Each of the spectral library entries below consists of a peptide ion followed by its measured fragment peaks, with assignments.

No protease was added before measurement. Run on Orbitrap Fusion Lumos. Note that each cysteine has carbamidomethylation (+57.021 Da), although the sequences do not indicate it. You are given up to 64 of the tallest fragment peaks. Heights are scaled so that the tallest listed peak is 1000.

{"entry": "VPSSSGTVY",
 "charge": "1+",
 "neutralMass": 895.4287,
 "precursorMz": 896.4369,
 "ions": [[122.080, 56], [129.102, 58], [149.058, 128], [149.069, 72], [157.254, 52], [169.133, 197, "a2"], [185.091, 156], [197.128, 229, "b2"], [201.123, 85], [228.097, 85, "internal-SGT-H2O"], [236.102, 65], [240.133, 61], [246.107, 52, "internal-SGT"], [254.112, 157, "internal-PSS-H2O"], [266.148, 95], [272.123, 127, "internal-PSS"], [275.044, 52], [281.147, 73, "y2"], [284.159, 131, "b3"], [298.142, 52], [315.129, 67], [319.123, 64, "internal-SSSG"], [323.134, 82], [327.164, 155], [333.139, 55, "internal-SSGT"], [341.143, 107], [343.195, 64, "a4"], [345.174, 64, "internal-SGTV"], [353.180, 78, "b4-H2O"], [359.156, 101, "internal-PSSS"], [371.190, 82, "b4"], [380.155, 73], [384.149, 72], [398.165, 67], [402.160, 81], [414.197, 131], [433.204, 80], [440.212, 131, "b5-H2O"], [458.223, 65, "b5"], [463.194, 91], [481.203, 145], [483.221, 75], [487.249, 153], [491.077, 62], [499.213, 800], [517.224, 197, "internal-PSSSGT"], [562.262, 123], [570.285, 221], [580.271, 169], [588.297, 250, "a7"], [595.270, 93, "y6-H2O"], [598.281, 1000, "b7-H2O"], [612.266, 70], [616.291, 412, "b7"], [638.270, 72], [652.326, 78], [669.356, 131], [681.202, 82], [687.364, 148, "a8"], [697.350, 241, "b8-H2O"], [715.358, 108, "b8"], [779.350, 118, "y8-H2O"], [797.363, 297, "y8"], [878.419, 117, "precursor-H2O"]]}
Estimated confidence: firm

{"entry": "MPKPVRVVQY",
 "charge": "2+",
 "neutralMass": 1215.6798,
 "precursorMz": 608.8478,
 "ions": [[104.053, 46, "imm(M)"], [122.081, 21], [129.102, 102], [136.075, 67, "imm(Y)"], [181.097, 16], [182.081, 22, "y1"], [201.105, 44, "a2"], [226.154, 178, "internal-PK"], [229.100, 33, "b2"], [249.159, 85], [277.154, 13], [292.128, 21, "y2-H2O"], [293.112, 17, "y2-NH3"], [310.139, 13, "y2"], [339.183, 14, "b3-H2O"], [357.195, 71, "b3"], [452.789, 26], [454.280, 13, "b8++"], [486.287, 29, "y8-NH3++"], [600.334, 14, "precursor-NH3++"], [664.378, 11, "y5"], [679.415, 17], [763.443, 25, "y6"], [807.518, 33], [808.370, 24], [843.474, 25, "y7-NH3"], [860.496, 1000, "y7"], [879.559, 41, "a8"], [904.572, 21], [907.553, 62, "b8"], [939.460, 121], [988.590, 385, "y8"], [1035.612, 139, "b9"], [1085.643, 397, "y9"], [1216.686, 564, "precursor"]]}
Estimated confidence: firm

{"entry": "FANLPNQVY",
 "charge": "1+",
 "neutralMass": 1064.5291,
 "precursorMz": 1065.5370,
 "ions": [[110.071, 22], [120.081, 141, "imm(F)"], [129.102, 43], [136.075, 28, "imm(Y)"], [138.054, 23], [182.081, 57, "y1"], [183.104, 37], [186.087, 20], [191.117, 74, "a2"], [195.075, 36], [200.139, 78], [212.102, 264], [219.112, 160, "b2"], [228.134, 62], [229.129, 112], [243.108, 104], [288.133, 20], [308.158, 22], [312.165, 78], [316.165, 24], [323.133, 95], [325.149, 22], [325.186, 26, "internal-NLP"], [333.154, 500, "b3"], [340.160, 1000, "internal-PNQ"], [342.175, 65, "internal-NQV"], [342.213, 26], [352.161, 23], [357.187, 24], [370.171, 50], [377.180, 89], [387.200, 27], [391.196, 71, "y3-H2O"], [392.181, 21], [394.206, 94], [401.216, 39], [409.207, 32, "y3"], [411.234, 117], [418.244, 80, "a4"], [421.218, 19], [422.202, 136], [430.207, 42], [439.228, 328, "internal-NLPN"], [446.237, 72, "b4"], [453.244, 49, "internal-LPNQ"], [487.698, 20], [488.212, 20], [498.269, 19], [506.222, 22, "y4-NH3"], [507.291, 24], [552.313, 35], [603.277, 90, "y5-NH3"], [620.301, 150, "y5"], [623.277, 21], [655.282, 28], [657.334, 49, "b6"], [672.306, 26], [740.368, 31], [768.368, 38, "b7-NH3"], [785.395, 33, "b7"], [839.436, 32], [884.462, 23, "b8"], [1017.617, 23], [1017.735, 34]]}
Estimated confidence: firm

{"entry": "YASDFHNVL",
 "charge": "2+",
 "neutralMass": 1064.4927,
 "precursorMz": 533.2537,
 "ions": [[104.053, 18], [110.071, 73, "imm(H)"], [118.086, 23], [119.049, 19], [120.081, 34, "imm(F)"], [122.081, 20], [129.102, 48], [132.102, 43, "y1"], [136.075, 1000, "imm(Y)"], [159.112, 33], [173.128, 91], [201.123, 27], [207.112, 628, "a2"], [214.118, 23, "internal-NV"], [228.133, 22], [229.118, 18], [235.107, 238, "b2"], [252.108, 45, "internal-HN"], [281.148, 39], [285.134, 38, "internal-FH"], [351.177, 24, "internal-HNV"], [399.176, 28, "internal-FHN"], [409.166, 20, "b7-H2O++"], [409.666, 25], [437.286, 22], [459.197, 68], [465.245, 21, "y4-NH3"], [482.271, 94, "y4"], [487.192, 103, "internal-SDFH"], [498.245, 47, "internal-FHNV"], [508.250, 20], [514.203, 29, "internal-DFHN"], [530.236, 44], [558.230, 54], [573.241, 26], [601.235, 295], [613.272, 31], [629.340, 71, "y5"], [672.272, 84], [672.329, 80], [683.279, 25], [700.303, 313], [704.483, 19], [708.365, 29], [723.364, 48], [743.346, 20], [744.362, 43, "y6"], [754.320, 32], [771.341, 142], [785.414, 92], [814.379, 73], [818.317, 24], [818.523, 117], [821.452, 45], [831.398, 357, "y7"], [835.334, 106, "b7"], [866.475, 18], [879.454, 19], [881.439, 21], [884.417, 29, "y8-H2O"], [889.396, 31], [902.436, 209, "y8"], [906.404, 34, "a8"], [934.398, 29, "b8"]]}
Estimated confidence: firm